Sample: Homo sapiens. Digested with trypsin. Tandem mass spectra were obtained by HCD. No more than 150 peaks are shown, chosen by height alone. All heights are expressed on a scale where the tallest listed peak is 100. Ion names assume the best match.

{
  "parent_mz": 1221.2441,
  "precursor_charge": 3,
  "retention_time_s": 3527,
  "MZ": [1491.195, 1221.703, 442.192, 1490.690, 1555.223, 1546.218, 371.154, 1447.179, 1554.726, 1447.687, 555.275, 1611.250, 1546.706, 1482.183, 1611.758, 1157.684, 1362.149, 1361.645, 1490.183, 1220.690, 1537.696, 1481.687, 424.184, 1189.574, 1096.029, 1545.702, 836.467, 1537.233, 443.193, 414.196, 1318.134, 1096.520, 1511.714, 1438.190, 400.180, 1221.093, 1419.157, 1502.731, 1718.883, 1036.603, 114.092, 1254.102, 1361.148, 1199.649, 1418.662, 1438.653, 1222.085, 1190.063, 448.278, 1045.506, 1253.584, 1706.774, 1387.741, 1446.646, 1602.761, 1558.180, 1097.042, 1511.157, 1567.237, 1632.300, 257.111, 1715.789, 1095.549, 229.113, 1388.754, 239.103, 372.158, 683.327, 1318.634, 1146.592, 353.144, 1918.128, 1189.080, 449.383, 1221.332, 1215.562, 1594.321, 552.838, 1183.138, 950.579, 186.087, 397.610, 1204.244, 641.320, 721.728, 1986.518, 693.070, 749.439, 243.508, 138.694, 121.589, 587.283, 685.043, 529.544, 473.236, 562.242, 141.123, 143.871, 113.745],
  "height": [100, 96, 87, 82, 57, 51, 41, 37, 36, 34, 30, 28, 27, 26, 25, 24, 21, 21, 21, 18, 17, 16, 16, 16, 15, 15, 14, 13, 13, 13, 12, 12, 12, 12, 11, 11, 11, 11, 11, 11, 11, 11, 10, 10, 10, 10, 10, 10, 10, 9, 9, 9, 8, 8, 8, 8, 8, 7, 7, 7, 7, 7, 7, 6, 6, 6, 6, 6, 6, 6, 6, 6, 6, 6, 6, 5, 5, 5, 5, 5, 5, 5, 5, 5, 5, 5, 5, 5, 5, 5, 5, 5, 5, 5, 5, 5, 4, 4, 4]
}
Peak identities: 448.28: y4, 749.44: y7 +STL, 836.47: y8 +S, 1199.65: y11 +YSL, 1387.74: y13 +ST, 1502.73: y14 +D, 1045.51: y19(2+), 1096.03: y20(2+) +T, 1189.08: y22(2+) +SV, 1253.58: y23(2+) +E, 1361.15: y25(2+) +SQ, 1490.18: y28(2+) +SGN, 257.11: b2 +(+42.01)-VD, 371.15: b3 +N, 442.19: b4 +A, 555.28: b5 +L, 683.33: b6 +Q, 1481.69: y28-NH3(2+), 1545.70: y29-NH3(2+), 239.10: b2-H2O, 353.14: b3-H2O, 424.18: b4-H2O, 114.09: a1, 229.11: a2, 414.20: a4, 1215.56: precursor-NH3(3+), 186.09: int. NA, 372.16: b3+i, 443.19: b4+i, 1189.57: y22(2+)+i, 1361.65: y25(2+)+i, 1362.15: y25(2+)+2i, 1388.75: y13+i, 1482.18: y28-NH3(2+)+i
Sequence: (+42.01)-VDNALQSGNSQESVTEQDSKDSTYSLSSTLTLSK, probability 0.99
PTMs: acetylation on the N-terminus; Formula: C150H245N41O65; Share of listed intensity explained: 34%